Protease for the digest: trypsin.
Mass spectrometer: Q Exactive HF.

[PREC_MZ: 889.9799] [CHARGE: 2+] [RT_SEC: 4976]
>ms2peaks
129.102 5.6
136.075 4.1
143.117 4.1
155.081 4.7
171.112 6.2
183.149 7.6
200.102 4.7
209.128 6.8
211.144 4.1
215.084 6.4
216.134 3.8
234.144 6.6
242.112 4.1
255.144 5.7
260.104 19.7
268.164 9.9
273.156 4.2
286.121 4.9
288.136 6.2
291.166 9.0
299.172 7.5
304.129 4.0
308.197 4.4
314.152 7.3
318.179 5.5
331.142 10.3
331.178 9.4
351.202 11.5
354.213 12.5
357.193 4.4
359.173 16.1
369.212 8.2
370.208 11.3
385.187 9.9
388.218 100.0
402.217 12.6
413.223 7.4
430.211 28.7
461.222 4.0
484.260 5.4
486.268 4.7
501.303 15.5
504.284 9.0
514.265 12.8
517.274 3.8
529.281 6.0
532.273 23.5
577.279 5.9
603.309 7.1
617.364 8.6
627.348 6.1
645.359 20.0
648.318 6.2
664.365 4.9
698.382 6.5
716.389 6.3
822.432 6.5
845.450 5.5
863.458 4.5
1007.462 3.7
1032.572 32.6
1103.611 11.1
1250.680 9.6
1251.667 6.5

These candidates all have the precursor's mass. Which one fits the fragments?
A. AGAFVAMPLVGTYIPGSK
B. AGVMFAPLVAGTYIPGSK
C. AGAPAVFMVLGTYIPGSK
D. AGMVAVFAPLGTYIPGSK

The answer is AGMVAVFAPLGTYIPGSK, option D.

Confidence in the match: 99%
Fragment matches: 234.144 = y2; 291.166 = y3; 388.218 = y4; 501.303 = y5; 664.365 = y6; 822.432 = y8; 1032.572 = y10; 1103.611 = y11; 1250.680 = y12; 260.104 = b3; 359.173 = b4; 430.211 = b5; 529.281 = b6; 129.102 = y1-H2O; 216.134 = y2-H2O; 273.156 = y3-H2O; 370.208 = y4-H2O; 845.450 = y17-H2O²⁺; 331.178 = a4; 402.217 = a5; 143.117 = internal-VA-CO; 155.081 = internal-PG; 171.112 = internal-VA; 183.149 = internal-PL-CO; 211.144 = internal-PL; 242.112 = internal-PGS; 268.164 = internal-PLG; 288.136 = internal-GMV; 318.179 = internal-AVF; 369.212 = internal-PLGT; 532.273 = internal-PLGTY; 645.359 = internal-PLGTYI; 136.075 = Imm-Y